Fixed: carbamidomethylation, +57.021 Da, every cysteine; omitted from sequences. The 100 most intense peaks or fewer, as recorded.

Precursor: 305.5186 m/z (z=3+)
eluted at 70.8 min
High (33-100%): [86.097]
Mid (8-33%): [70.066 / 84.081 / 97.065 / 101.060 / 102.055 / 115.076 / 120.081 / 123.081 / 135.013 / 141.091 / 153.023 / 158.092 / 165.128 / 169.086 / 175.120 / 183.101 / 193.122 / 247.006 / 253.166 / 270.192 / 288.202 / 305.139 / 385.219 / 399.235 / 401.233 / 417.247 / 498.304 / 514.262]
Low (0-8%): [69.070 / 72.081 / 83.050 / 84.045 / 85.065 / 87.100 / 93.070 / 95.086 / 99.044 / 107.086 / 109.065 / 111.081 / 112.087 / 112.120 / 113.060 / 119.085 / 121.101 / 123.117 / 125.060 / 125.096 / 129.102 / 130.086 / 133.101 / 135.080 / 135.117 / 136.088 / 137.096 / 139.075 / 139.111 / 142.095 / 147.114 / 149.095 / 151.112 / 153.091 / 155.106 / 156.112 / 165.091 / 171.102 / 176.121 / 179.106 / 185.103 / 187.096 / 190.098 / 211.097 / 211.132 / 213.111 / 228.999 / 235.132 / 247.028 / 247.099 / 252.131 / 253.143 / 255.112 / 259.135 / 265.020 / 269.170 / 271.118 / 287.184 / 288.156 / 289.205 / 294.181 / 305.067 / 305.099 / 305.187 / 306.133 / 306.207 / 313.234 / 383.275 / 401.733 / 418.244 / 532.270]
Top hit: IRLDELR
Estimated probability: 99%
Competing matches: -
Mods: none | Molecular formula: C39H71N13O12 | Explained intensity: 43% | Organism: Mus musculus | Measured neutral mass: 913.534 Da
What each peak is:
m/z 175.120: y1 +R
m/z 288.202: y2 +L
m/z 417.247: y3 +E
m/z 532.270: y4 +D
m/z 401.233: y6^2 +RL
m/z 270.192: b2 +IR
m/z 383.275: b3 +L
m/z 498.304: b4 +D
m/z 158.092: y1-17
m/z 399.235: y3-18
m/z 514.262: y4-18
m/z 253.166: b2-17
m/z 385.219: int(RLD)
m/z 84.045: imm(E-18)
m/z 86.097: imm(L/I)
m/z 102.055: imm(E)
m/z 112.087: imm(R-17)
m/z 87.100: imm(L/I) isotope
m/z 289.205: y2 isotope
m/z 401.733: y6^2 isotope

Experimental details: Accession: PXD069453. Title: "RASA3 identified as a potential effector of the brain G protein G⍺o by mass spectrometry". The sample was prepared from Mus musculus. The study asks whether activated Gαo directly binds effector proteins in the brain. Gαo complexes were immunopurified from mouse brain lysates pretreated with GDP or GTPγS, with control IgG immunoprecipitations as negative controls, in triplicate, and analysed by LC-MS/MS to find proteins enriched with active Gαo. Sample details: material: whole brain lysate immunoprecipitate; treatment: anti-Gαo IP, GTPγS; dose: 100 µM nucleotide; extract: gel plug in-gel tryptic digest. Peptides were generated by digestion with trypsin. Acquired on Q Exactive Plus.